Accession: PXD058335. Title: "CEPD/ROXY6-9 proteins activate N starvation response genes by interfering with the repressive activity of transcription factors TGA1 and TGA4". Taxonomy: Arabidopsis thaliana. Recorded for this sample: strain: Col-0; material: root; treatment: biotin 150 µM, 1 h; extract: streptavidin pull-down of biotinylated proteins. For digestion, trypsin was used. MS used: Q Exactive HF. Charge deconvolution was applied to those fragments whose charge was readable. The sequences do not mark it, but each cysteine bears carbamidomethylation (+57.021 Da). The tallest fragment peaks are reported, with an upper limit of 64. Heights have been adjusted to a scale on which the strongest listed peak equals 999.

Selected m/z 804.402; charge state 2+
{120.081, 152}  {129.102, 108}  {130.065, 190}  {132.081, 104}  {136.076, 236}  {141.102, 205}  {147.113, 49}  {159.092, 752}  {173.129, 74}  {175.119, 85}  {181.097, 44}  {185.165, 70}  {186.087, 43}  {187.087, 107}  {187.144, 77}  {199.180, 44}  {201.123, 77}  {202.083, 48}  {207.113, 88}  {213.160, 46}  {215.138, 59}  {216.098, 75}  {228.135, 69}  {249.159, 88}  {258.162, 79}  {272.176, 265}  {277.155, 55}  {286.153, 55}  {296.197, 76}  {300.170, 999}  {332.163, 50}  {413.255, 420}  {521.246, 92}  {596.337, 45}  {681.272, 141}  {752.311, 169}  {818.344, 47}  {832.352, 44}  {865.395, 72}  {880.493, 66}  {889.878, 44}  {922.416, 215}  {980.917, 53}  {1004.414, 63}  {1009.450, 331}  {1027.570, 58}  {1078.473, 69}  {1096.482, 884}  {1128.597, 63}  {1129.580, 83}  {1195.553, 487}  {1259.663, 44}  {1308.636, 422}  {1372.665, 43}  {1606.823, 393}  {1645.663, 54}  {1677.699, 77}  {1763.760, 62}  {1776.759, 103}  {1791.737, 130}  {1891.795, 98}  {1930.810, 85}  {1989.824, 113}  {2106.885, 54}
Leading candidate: LWLVSSGLACGAW(+31.99)R, 85%; another sequence or form, 15%
Formula: C72H110N20O20S
Explained intensity: 58%
Bond coverage: 10 of 13
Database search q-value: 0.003
Precursor neutral mass: 1606.789 Da
Stretches of unproven order: L1-W2, G11-W13
What each peak is: 300.170 b2 | 1096.482 y10 | 159.092 immonium W | 1195.553 y11 | 1308.636 y12 | 413.255 b3 | 1009.450 y9 | 272.176 a2 | 922.416 y8 | 752.311 y6 | 681.272 y5 | 521.246 y4 | 175.119 y1 | 865.395 y7 | 185.165 internal-LV-CO | 1078.473 y10-H2O | 213.160 internal-LV